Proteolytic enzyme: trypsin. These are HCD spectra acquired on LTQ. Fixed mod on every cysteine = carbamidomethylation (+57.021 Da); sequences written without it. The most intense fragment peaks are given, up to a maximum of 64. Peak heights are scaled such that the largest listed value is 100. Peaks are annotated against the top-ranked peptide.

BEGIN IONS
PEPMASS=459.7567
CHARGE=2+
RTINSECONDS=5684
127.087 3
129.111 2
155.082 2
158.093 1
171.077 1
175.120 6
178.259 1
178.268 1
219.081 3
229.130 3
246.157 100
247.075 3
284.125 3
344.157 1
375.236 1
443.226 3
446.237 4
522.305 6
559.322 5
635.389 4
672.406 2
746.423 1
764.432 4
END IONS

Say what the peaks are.
175.120 y1+ +R; 375.236 y3+ +LS; 522.305 y4+ +F; 635.389 y5+ +I; 764.432 y6+ +Q(+0.98); 155.082 b2+ +GP; 284.125 b3+ +Q(+0.98); 158.093 y1-NH3+; 746.423 y6-H2O+; 127.087 a2+

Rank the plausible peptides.
GPQ(+0.98)IFLSR
Probability correct: 0.99

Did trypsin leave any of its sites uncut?
No site was missed.